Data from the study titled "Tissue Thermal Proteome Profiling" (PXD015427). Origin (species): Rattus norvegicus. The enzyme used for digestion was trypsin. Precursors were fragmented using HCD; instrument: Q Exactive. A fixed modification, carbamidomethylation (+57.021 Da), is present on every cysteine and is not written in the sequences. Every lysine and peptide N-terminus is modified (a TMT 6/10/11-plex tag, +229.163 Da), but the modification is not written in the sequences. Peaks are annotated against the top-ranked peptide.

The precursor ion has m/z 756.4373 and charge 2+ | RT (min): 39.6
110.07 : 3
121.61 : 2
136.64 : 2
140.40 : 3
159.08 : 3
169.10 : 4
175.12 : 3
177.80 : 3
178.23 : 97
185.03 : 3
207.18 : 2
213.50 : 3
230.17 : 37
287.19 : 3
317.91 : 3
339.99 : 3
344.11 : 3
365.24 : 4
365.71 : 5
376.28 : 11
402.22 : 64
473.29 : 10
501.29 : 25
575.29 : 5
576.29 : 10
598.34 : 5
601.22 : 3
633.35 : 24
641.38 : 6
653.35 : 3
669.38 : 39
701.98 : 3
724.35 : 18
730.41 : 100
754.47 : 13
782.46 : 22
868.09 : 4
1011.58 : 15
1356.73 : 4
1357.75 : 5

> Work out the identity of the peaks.
376.28: y1 | 633.35: y3 | 730.41: y4 | 1011.58: y7 | 287.19: b1 | 402.22: b2 | 501.29: b3 | 598.34: b4 | 669.38: b5 | 782.46: b6 | 473.29: a3 | 641.38: a5 | 754.47: a6 | 169.10: int PA | 230.17: cleaved tag

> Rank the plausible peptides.
GDVPALPPCK (99%)

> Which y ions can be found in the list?
y1, y3, y4 and y7.

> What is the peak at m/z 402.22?
m/z 402.22 is due to b2, that is, the first 2 residues (GD), charge 1+.